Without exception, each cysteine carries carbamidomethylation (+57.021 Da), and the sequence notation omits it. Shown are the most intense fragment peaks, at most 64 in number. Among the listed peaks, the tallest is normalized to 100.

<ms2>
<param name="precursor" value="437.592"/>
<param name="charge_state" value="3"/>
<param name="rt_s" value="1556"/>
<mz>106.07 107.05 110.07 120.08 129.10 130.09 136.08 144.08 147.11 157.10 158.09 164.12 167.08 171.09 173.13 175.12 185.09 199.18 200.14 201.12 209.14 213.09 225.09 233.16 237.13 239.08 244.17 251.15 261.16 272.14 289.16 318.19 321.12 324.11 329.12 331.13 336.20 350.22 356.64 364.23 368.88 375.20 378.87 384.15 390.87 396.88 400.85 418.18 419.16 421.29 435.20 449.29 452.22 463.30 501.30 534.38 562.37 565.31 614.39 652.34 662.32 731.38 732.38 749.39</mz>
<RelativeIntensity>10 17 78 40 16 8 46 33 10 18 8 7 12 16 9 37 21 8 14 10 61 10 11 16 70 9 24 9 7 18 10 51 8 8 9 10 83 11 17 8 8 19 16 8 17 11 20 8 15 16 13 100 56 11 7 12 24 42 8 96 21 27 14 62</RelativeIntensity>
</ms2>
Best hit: HVVLIPSIYNR
Estimated confidence: confident, 99%
Modified residues: none
Molecular formula: C61H99N17O15
Monoisotopic mass: 1309.7507 Da
Explained intensity: 66%
Backbone bonds with an ion: 9 of 10
Protein: Parasite-infected erythrocyte surface protein (PF3D7_0103900, Q8I2A1)
Neutral mass: 1309.754 Da
Residues whose order the peaks leave open: H1-V2
Ion assignments: 110.07 immonium H, 136.08 immonium Y, 157.10 int. PS-CO, 158.09 y1-NH3, 167.08 int. PS-H2O, 173.13 int. SI-CO, 175.12 y1, 185.09 int. PS, 201.12 int. SI, 209.14 a2, 237.13 b2, 272.14 y2-NH3, 289.16 y2, 318.19 b3-H2O, 336.20 b3, 375.20 y6^2, 421.29 a4, 435.20 y3-NH3, 449.29 b4, 452.22 y3, 534.38 a5, 562.37 b5, 565.31 y4, 652.34 y5, 731.38 y6-H2O, 749.39 y6

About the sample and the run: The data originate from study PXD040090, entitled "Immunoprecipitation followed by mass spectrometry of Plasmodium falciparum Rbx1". Source organism: Plasmodium falciparum 3D7. Sample conditions: genotype: episomal PfRbx1-myc expression; treatment: Myc-Trap immunoprecipitation; extract: anti-Myc immunoprecipitate eluate. Cleavage enzyme: trypsin. MS/MS on Q Exactive HF, fragmentation by HCD.